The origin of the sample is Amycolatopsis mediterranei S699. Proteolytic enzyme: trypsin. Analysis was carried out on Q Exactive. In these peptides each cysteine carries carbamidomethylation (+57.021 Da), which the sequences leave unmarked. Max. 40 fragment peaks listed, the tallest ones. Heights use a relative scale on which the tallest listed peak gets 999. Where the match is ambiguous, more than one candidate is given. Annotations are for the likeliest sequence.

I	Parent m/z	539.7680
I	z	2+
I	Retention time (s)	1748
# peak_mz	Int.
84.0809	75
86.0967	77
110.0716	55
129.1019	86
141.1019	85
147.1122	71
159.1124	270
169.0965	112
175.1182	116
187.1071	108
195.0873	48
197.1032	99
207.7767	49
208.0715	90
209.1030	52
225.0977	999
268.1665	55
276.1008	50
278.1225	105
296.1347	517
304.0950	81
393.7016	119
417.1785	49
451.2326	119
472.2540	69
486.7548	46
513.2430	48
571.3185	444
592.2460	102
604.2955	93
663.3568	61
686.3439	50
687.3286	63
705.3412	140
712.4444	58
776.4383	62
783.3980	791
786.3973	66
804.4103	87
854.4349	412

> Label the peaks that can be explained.
y1 +R 175.12 | y4 +PAE 472.25 | y5 +V 571.32 | y6 +D 686.34 | y7 +P 783.40 | y8 +A 854.43 | b2 +SH 225.10 | b3 +A 296.13 | b3-H2O 278.12 | a2 197.10 | int AP-CO 141.10 | int AP 169.10 | int HA 209.10 | int VPA 268.17 | immonium H 110.07

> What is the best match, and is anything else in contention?
1) SHAPDVPAER (prob. 99%)